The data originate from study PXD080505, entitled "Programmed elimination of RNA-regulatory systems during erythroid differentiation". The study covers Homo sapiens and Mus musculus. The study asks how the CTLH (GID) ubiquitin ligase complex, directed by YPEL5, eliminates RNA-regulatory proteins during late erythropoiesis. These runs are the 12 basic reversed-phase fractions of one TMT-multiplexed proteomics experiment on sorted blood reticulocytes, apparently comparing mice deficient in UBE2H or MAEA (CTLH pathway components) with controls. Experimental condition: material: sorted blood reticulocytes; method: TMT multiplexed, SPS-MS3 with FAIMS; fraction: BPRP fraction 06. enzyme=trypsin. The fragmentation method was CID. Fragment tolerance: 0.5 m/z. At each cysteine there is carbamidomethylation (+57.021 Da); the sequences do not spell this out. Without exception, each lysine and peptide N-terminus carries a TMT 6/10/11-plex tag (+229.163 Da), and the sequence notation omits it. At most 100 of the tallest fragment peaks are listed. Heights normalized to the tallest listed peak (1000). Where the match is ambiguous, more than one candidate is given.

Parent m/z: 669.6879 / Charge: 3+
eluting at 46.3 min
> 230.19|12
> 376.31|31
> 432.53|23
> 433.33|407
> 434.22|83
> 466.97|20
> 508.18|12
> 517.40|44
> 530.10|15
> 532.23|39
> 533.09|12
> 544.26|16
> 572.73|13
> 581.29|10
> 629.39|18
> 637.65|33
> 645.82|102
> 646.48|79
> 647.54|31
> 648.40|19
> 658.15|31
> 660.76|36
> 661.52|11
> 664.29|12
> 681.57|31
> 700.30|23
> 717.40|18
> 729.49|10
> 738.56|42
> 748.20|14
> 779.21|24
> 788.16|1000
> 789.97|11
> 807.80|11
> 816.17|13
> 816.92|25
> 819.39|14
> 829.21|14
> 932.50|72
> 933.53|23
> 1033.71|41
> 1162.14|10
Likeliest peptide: EMEEALTQEANVGK [almost certain]
Calculated monoisotopic mass: 2006.0396 Da
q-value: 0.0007
From protein: E3 ubiquitin-protein ligase TRIM58 (Trim58, Q5NCC9)
Location: 152-165
Species: Mus musculus
Neutral mass: 2006.042 Da
Peak assignments:
376.31  y1+
433.33  y2+
646.48  y4+
819.39  b5+
932.50  b6+
1033.71  b7+
517.40  b7++
645.82  b9++
681.57  b10++
738.56  b11++
788.16  b12++
434.22  y2+ isotope
647.54  y4+ isotope
933.53  b6+ isotope